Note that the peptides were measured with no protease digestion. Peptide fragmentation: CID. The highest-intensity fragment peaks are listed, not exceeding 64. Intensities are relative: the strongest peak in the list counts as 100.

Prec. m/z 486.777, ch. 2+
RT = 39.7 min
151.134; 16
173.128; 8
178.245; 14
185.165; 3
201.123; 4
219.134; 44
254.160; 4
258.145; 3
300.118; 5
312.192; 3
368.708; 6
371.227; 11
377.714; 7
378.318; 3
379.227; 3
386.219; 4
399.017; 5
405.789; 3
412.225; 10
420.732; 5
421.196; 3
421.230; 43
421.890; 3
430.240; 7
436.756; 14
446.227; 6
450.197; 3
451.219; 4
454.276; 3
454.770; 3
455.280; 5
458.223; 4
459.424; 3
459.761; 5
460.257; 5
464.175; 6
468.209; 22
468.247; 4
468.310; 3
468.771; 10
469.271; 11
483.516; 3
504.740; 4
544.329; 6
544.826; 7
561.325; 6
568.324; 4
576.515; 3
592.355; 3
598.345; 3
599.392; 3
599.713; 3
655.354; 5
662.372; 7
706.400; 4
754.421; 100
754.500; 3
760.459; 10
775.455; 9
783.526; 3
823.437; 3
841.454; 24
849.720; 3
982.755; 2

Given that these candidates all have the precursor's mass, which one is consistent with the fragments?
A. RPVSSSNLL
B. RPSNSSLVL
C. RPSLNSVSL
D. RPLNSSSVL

Pick C, RPSLNSVSL. Match counts for b and y ions: 3 for A, 3 for B, 9 for C and 5 for D.

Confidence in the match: firm
Interpreted peaks: 219.13 [y2 +SL] | 254.16 [b2 +RP] | 454.28 [b4 +SL] | 568.32 [b5 +N] | 655.35 [b6 +S] | 754.42 [b7 +V] | 377.71 [b7^2] | 841.45 [b8 +S] | 421.23 [b8^2] | 201.12 [y2-18] | 368.71 [b7-18^2] | 823.44 [b8-18] | 412.23 [b8-18^2]